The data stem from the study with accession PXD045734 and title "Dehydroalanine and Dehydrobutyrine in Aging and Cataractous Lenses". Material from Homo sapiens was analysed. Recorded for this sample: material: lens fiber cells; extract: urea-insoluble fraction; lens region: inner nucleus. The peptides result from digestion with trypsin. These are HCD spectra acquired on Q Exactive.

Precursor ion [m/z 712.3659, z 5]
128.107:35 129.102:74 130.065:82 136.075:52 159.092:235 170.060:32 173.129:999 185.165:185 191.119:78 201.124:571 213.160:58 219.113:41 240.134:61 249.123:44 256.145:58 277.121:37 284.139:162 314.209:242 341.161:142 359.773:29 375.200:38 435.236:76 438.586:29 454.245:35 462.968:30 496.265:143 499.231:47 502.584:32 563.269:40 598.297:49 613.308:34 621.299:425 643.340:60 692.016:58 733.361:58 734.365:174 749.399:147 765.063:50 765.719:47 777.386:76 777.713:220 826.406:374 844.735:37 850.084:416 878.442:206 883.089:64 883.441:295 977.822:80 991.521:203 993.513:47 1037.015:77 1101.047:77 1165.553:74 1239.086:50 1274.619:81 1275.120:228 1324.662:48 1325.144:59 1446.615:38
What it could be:
1. SIIVSAGPWVAFEQSNFRGEMFILEKGEYPR - 0.90
PTMs: none; Mass error: +3.3 ppm; Backbone bonds with an ion: 13 of 30; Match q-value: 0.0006; Protein: Beta-crystallin B1 (CRYBB1, P53674); Position in protein: 93-123; Precursor neutral mass: 3556.793 Da
Interpreted peaks: y3 +YPR = 435.236; y5 +GE = 621.299; y6 +K = 749.399; y6++ = 375.200; y7 +E = 878.442; y8 +L = 991.521; y8++ = 496.265; y16++ = 993.513; y17++ +S = 1037.015; y18++ +Q = 1101.047; y18+++ = 734.365; y19++ +E = 1165.553; y19+++ = 777.386; y20++ +F = 1239.086; y20+++ = 826.406; y21++ +A = 1274.619; y21+++ = 850.084; b2 +SI = 201.124; b3 +I = 314.209; b23-H2O++ = 1275.120; a2 = 173.129; int. IV-CO = 185.165; int. AF-CO = 191.119; int. IV = 213.160; int. AF = 219.113; int. FE-CO = 249.123; int. PW-CO = 256.145; int. FE = 277.121; int. PW = 284.139; int. GPW = 341.161; int. PWVA = 454.245; immonium Y = 136.075; immonium W = 159.092